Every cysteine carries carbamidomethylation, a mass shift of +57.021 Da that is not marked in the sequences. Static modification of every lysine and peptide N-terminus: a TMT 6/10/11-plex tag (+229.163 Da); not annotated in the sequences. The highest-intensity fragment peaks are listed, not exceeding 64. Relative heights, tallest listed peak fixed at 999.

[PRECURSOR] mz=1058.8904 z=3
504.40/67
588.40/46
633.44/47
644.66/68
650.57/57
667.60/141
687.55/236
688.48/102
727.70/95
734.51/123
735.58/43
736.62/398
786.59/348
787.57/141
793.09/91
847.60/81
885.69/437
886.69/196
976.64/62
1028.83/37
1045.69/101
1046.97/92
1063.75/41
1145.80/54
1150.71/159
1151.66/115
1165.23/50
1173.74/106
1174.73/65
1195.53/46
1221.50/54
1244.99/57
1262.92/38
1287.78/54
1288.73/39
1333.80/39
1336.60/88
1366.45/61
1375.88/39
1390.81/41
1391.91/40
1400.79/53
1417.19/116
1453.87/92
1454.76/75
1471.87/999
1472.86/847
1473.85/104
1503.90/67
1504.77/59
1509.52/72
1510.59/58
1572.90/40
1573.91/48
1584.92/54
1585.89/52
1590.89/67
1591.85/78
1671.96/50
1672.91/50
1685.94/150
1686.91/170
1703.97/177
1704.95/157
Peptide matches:
1) ITSGVVVCQCGLSIPSHSSELTEQK, almost certain
PTMs: only the fixed ones
Chemical formula: C129[13C]8H230N34[15N]2O45S2
Calculated monoisotopic mass: 3173.6466 Da
Mass error: +0.9 ppm
Matched intensity: 88%
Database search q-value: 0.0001
Source protein: RPA-interacting protein (RPAIN, Q86UA6)
Residues: 147-171
Residues the ladder does not order: S3-G4, P15-S16, Q24-K25
Explained peaks: {"504.40": "y2", "588.40": "b4", "633.44": "y3", "644.66": "y9²⁺", "667.60": "b10²⁺", "687.55": "b5", "688.48": "b5 M+1", "734.51": "y4", "735.58": "y4 M+1", "736.62": "y11²⁺", "786.59": "b6", "787.57": "b6 M+1", "793.09": "y12²⁺", "847.60": "y5", "885.69": "b7", "886.69": "b7 M+1", "976.64": "y6", "1045.69": "b8", "1063.75": "y7", "1150.71": "y8", "1151.66": "y8 M+1", "1173.74": "b9", "1174.73": "b9 M+1", "1221.50": "b21²⁺", "1244.99": "y20²⁺", "1287.78": "y9", "1288.73": "y9 M+1", "1333.80": "b10", "1336.60": "b23²⁺", "1366.45": "y23²⁺", "1390.81": "b11", "1391.91": "b11 M+1", "1417.19": "y24²⁺", "1453.87": "y11-H2O", "1454.76": "y11-H2O M+1", "1471.87": "y11", "1472.86": "y11 M+1", "1503.90": "b12", "1504.77": "b12 M+1", "1572.90": "b13-H2O", "1573.91": "b13-NH3", "1584.92": "y12", "1585.89": "y12 M+1", "1590.89": "b13", "1591.85": "b13 M+1", "1671.96": "y13", "1672.91": "y13 M+1", "1685.94": "b14-H2O", "1703.97": "b14", "1704.95": "b14 M+1"}

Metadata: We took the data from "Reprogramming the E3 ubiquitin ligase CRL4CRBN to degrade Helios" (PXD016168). The sample was taken from Homo sapiens. The sample: run type: fraction series; strain: Jurkat; material: cells; health: T-cell acute lymphoblastic leukemia cell line; time: 4 hours; tmt channels: vehicle (DMSO) x3, ALV1 1 µM, ALV2 1 µM; fraction: 17. Protease: trypsin. Run on Orbitrap Fusion Lumos, fragmented with CID. Low-resolution MS/MS; allow 0.5 m/z on fragment masses.